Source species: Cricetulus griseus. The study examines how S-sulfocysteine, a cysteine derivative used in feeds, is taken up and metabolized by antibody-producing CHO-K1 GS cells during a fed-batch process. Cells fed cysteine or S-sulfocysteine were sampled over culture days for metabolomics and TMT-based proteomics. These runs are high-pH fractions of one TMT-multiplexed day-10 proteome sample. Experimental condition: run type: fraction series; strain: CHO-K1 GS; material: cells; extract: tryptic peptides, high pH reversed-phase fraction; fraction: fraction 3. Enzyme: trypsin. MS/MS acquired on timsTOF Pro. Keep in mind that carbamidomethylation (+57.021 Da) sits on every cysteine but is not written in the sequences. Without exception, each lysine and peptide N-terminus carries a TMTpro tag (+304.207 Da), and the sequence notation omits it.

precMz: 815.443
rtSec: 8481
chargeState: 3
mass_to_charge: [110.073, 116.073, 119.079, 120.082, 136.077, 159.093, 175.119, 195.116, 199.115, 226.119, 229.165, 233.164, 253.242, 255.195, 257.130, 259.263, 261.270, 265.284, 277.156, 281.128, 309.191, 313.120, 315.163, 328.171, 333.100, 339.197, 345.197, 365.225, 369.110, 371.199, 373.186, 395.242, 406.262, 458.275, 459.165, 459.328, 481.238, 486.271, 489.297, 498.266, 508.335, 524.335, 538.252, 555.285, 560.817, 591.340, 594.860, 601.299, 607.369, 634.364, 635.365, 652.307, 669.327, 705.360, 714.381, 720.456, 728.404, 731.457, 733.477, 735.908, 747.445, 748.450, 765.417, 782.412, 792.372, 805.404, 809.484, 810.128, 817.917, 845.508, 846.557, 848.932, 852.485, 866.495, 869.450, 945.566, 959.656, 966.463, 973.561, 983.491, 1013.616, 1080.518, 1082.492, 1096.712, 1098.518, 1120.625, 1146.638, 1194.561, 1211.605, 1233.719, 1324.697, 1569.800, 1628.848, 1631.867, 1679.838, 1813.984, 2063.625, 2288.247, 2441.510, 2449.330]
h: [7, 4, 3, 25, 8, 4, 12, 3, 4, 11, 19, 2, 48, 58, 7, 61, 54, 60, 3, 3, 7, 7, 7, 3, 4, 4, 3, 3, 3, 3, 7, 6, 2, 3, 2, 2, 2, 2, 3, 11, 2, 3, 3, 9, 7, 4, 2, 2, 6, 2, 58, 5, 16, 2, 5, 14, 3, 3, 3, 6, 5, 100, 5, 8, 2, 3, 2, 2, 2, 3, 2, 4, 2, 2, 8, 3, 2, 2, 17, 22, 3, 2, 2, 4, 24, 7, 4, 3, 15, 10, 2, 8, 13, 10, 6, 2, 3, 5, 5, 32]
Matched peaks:
- y1+ +R, 175.119
- y4+ +PPE, 498.266
- y5+ +G, 555.285
- y6+ +N, 669.327
- y7+ +L, 782.412
- y8+ +S, 869.450
- y9+ +N, 983.491
- y10+ +D, 1098.518
- y11+ +L, 1211.605
- y12+ +I, 1324.697
- y15++ +PQF, 848.932
- b1+ +T, 406.262
- b3+ +TQ, 635.365
- b4+ +I, 748.450
- b5+ +P, 845.508
- b6+ +Q, 973.561
- b7+ +F, 1120.625
- b8+ +I, 1233.719
- y4-NH3+, 481.238
- y5-NH3+, 538.252
- y6-NH3+, 652.307
- y9-NH3+, 966.463
- y10-H2O+, 1080.518
- y11-NH3+, 1194.561
- y15-NH3+, 1679.838
- b2-H2O+, 489.297
- a3+, 607.369
- a4+, 720.456
- a6+, 945.566
- int PQF, 373.186
- int IPQF, 486.271
- int PQFILD, 714.381
- imm. F, 120.082
Sequence: TTQIPQFILDNSLNGPPER
Probability correct: 0.99
Modifications: only the fixed ones; Theoretical neutral mass: 2443.3032 Da; Intensity explained: 42%